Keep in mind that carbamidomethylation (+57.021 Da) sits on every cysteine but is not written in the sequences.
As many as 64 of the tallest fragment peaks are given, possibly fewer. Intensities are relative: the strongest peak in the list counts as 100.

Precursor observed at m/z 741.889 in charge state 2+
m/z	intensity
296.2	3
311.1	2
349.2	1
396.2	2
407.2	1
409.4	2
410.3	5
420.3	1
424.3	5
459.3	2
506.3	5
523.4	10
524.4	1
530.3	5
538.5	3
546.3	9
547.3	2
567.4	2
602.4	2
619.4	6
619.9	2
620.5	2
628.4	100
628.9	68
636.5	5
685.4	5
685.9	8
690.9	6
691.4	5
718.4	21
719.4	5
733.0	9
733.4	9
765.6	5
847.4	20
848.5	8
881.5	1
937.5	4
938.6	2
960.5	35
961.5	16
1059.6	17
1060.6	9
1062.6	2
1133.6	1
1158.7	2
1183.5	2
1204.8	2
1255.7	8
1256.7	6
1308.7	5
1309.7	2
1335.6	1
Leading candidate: INPVVIEGDSFHR
Chance of being right: 99%
Chemical formula: C66H103N19O20 | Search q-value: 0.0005 | From protein: Phosphoribulokinase (BAE27_08340, A0A1E7YM60) | Residues the ladder does not order: P3-V4, G8-D9, F11-H12
What each peak is:
459.3  y3
546.3  y4
718.4  y6
847.4  y7
960.5  y8
1059.6  y9
530.3  y9(2+)
1255.7  y11
628.4  y11(2+)
685.4  y12(2+)
424.3  b4
523.4  b5
636.5  b6
765.6  b7
937.5  b9
1308.7  b12
506.3  b5-NH3
619.4  b6-NH3
733.0  precursor-H2O(2+)
524.4  b5 13C
547.3  y4 13C
719.4  y6 13C
848.5  y7 13C
938.6  b9 13C
961.5  y8 13C
1060.6  y9 13C
1256.7  y11 13C
1309.7  b12 13C

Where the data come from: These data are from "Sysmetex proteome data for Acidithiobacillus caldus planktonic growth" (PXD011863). The analysed material came from Acidithiobacillus caldus. Conditions of this sample: material: planktonic cells. Proteolytic enzyme: trypsin. For these measurements the instrument was LTQ Orbitrap Elite. Expect fragment mass errors of up to 0.5 m/z.